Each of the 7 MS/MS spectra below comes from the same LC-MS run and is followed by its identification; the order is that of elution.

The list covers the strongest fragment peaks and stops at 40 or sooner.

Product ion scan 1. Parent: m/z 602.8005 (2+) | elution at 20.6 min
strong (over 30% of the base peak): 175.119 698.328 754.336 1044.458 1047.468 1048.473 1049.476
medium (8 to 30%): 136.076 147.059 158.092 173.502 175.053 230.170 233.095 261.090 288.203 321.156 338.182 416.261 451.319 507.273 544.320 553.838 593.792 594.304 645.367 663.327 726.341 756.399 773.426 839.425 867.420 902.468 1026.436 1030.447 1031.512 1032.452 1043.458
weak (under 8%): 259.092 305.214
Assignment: [TMTpro]-SDSC[Carbamidomethyl]LYR [probable]
Backbone bonds with an ion: 5 of 6
Precursor neutral mass: 1203.586 Da
Order taken from the database: S1-D2
Fragment ions:
| m/z | ion |
|---|---|
| 175.119 | y1 |
| 338.182 | y2 |
| 698.328 | y5 |
| 507.273 | b2 |
| 594.304 | b3 |
| 754.336 | b4 |
| 867.420 | b5 |
| 158.092 | y1-17 |
| 321.156 | y2-17 |
| 726.341 | a4 |
| 839.425 | a5 |
| 593.792 | p-18(2+) |
| 136.076 | immonium Y |
| 305.214 | whole tag |

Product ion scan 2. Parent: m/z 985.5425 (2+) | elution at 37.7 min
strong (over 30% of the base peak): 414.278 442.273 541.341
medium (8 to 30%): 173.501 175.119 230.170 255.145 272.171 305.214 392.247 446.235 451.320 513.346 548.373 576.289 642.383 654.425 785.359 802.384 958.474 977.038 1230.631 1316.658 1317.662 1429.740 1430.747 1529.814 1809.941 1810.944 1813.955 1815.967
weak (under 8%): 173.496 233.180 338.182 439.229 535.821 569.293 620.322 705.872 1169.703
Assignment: [TMTpro]-HVLSGTLGVPEHTYR [confident]
Backbone bonds with an ion: 9 of 14
Precursor neutral mass: 1969.070 Da
Order taken from the database: S4-L7, G8-V9, P10-E11
Fragment ions:
| m/z | ion |
|---|---|
| 175.119 | y1 |
| 338.182 | y2 |
| 439.229 | y3 |
| 576.289 | y4 |
| 802.384 | y6 |
| 958.474 | y8 |
| 1316.658 | y12 |
| 1429.740 | y13 |
| 442.273 | b1 |
| 541.341 | b2 |
| 654.425 | b3 |
| 785.359 | y6-17 |
| 414.278 | a1 |
| 513.346 | a2 |
| 305.214 | whole tag |

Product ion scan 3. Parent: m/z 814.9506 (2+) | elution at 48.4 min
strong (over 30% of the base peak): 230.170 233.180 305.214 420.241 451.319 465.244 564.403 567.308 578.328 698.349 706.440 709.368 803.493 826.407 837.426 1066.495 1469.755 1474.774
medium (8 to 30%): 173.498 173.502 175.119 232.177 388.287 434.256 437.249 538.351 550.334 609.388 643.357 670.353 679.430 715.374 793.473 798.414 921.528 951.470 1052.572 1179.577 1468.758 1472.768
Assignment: [TMTpro]-DFMQPPASK[TMTpro] [confident]
Backbone bonds with an ion: 8 of 8
Precursor neutral mass: 1627.887 Da
Order taken from the database: none
Fragment ions:
| m/z | ion |
|---|---|
| 451.319 | y1 |
| 538.351 | y2 |
| 609.388 | y3 |
| 706.440 | y4 |
| 803.493 | y5 |
| 420.241 | b1 |
| 567.308 | b2 |
| 698.349 | b3 |
| 826.407 | b4 |
| 670.353 | a3 |
| 798.414 | a4 |
| 305.214 | whole tag |

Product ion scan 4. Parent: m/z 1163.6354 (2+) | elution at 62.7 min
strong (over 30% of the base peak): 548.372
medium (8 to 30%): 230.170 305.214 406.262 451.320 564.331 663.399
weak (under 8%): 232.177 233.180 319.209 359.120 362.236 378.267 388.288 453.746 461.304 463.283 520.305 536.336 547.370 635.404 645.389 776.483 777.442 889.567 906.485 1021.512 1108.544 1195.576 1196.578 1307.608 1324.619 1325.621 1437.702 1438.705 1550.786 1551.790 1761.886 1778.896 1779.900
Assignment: [TMTpro]-TGTVNEDSSEIILDPK[TMTpro] [confident]
Backbone bonds with an ion: 14 of 15
Precursor neutral mass: 2325.256 Da
Order taken from the database: L13-D14
Fragment ions:
| m/z | ion |
|---|---|
| 451.320 | y1 |
| 548.372 | y2 |
| 776.483 | y4 |
| 889.567 | y5 |
| 406.262 | b1 |
| 463.283 | b2 |
| 564.331 | b3 |
| 663.399 | b4 |
| 777.442 | b5 |
| 906.485 | b6 |
| 1021.512 | b7 |
| 1108.544 | b8 |
| 1195.576 | b9 |
| 1324.619 | b10 |
| 1437.702 | b11 |
| 1550.786 | b12 |
| 1778.896 | b14 |
| 645.389 | b4-18 |
| 378.267 | a1 |
| 536.336 | a3 |
| 635.404 | a4 |
| 359.120 | int NED |
| 305.214 | whole tag |
| 1196.578 | b9+i |
| 1325.621 | b10+i |
| 1438.705 | b11+i |
| 1551.790 | b12+i |

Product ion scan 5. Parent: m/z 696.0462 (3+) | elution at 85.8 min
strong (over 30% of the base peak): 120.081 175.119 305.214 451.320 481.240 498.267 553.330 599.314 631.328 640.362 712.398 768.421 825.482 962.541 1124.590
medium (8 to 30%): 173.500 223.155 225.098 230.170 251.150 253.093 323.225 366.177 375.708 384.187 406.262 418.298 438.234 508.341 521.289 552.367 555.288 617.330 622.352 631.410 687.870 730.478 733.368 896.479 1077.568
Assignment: [TMTpro]-TFSQQLDHLLTPPER [confident]
Backbone bonds with an ion: 12 of 14
Precursor neutral mass: 2085.117 Da
Order taken from the database: P12-E14
Fragment ions:
| m/z | ion |
|---|---|
| 175.119 | y1 |
| 498.267 | y4 |
| 599.314 | y5 |
| 712.398 | y6 |
| 825.482 | y7 |
| 962.541 | y8 |
| 1077.568 | y9 |
| 406.262 | b1 |
| 553.330 | b2 |
| 640.362 | b3 |
| 768.421 | b4 |
| 896.479 | b5 |
| 1124.590 | b7 |
| 631.328 | b8(2+) |
| 687.870 | b9(2+) |
| 384.187 | y3-17 |
| 481.240 | y4-17 |
| 622.352 | b3-18 |
| 223.155 | int HL-28 |
| 225.098 | int DH-28 |
| 251.150 | int HL |
| 253.093 | int DH |
| 366.177 | int LDH |
| 120.081 | immonium F |
| 305.214 | whole tag |

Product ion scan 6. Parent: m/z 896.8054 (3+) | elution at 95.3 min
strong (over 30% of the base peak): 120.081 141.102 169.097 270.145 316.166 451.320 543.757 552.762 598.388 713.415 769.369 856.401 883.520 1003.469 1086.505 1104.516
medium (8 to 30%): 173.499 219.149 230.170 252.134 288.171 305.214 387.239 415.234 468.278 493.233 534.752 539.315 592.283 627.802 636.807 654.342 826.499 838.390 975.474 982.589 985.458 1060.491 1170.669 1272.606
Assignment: [TMTpro]-YADDSFTPAFVSTVGIDFK[TMTpro] [confident]
Backbone bonds with an ion: 15 of 18
Precursor neutral mass: 2687.394 Da
Order taken from the database: P8-A9, F10-V11, S12-T13
Fragment ions:
| m/z | ion |
|---|---|
| 451.320 | y1 |
| 598.388 | y2 |
| 713.415 | y3 |
| 826.499 | y4 |
| 883.520 | y5 |
| 982.589 | y6 |
| 1170.669 | y8 |
| 468.278 | b1 |
| 539.315 | b2 |
| 654.342 | b3 |
| 769.369 | b4 |
| 856.401 | b5 |
| 1003.469 | b6 |
| 1104.516 | b7 |
| 1272.606 | b9 |
| 838.390 | b5-18 |
| 985.458 | b6-18 |
| 1086.505 | b7-18 |
| 975.474 | a6 |
| 141.102 | int PA-28 |
| 169.097 | int PA |
| 252.134 | int TPA-18 |
| 270.145 | int TPA |
| 316.166 | int PAF |
| 415.234 | int PAFV |
| 120.081 | immonium F |
| 305.214 | whole tag |

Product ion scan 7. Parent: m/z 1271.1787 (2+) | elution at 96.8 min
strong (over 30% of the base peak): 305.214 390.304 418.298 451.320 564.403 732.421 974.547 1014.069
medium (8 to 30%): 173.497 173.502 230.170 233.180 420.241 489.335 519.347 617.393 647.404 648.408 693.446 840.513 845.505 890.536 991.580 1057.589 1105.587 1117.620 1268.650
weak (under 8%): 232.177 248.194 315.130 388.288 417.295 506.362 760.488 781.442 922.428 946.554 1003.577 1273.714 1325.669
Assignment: [TMTpro]-IAQDLEMYGVNYFEIK[TMTpro] [confident]
Backbone bonds with an ion: 15 of 15
Precursor neutral mass: 2540.343 Da
Order taken from the database: none
Fragment ions:
| m/z | ion |
|---|---|
| 451.320 | y1 |
| 564.403 | y2 |
| 693.446 | y3 |
| 840.513 | y4 |
| 1003.577 | y5 |
| 1117.620 | y6 |
| 1273.714 | y8 |
| 418.298 | b1 |
| 489.335 | b2 |
| 617.393 | b3 |
| 732.421 | b4 |
| 845.505 | b5 |
| 974.547 | b6 |
| 1105.587 | b7 |
| 1268.650 | b8 |
| 1325.669 | b9 |
| 390.304 | a1 |
| 946.554 | a6 |
| 315.130 | int AQD |
| 305.214 | whole tag |

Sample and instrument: Source organism: Rattus norvegicus. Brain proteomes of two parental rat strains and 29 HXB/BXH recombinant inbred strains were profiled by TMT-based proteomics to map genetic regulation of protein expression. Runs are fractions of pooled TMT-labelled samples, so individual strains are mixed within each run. Sample details: material: whole brain. Protein digestion was performed with trypsin. MS/MS on Orbitrap Fusion, fragmentation by HCD.